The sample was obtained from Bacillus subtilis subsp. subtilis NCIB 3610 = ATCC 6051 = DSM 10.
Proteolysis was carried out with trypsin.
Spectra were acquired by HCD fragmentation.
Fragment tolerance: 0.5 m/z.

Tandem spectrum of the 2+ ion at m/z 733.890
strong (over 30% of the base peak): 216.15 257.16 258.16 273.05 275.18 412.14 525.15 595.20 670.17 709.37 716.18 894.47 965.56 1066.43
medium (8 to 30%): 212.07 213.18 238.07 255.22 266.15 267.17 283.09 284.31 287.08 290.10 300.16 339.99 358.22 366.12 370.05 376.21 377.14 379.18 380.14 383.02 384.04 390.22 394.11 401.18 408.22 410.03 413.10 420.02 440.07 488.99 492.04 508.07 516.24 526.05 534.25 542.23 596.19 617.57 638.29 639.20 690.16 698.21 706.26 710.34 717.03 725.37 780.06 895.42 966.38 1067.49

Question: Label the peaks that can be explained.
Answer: 412.14 y_3; 216.15 b_2; 273.05 b_3; 965.56 y_9; 1066.43 y_10; 894.47 y_8; 257.16 y_2-H2O; 709.37 y_6; 275.18 y_2; 525.15 y_4; 638.29 y_5; 413.10 y_3 13C; 526.05 y_4 13C; 384.04 b_4-NH3; 394.11 y_3-H2O; 895.42 y_8 13C; 401.18 b_4; 383.02 b_4-H2O; 1067.49 y_10 13C; 966.38 y_9 13C; 710.34 y_6 13C

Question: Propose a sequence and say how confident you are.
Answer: TNGQTANAALIHQK [99%]

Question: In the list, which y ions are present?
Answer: y2, y3, y4, y5, y6, y8, y9 and y10.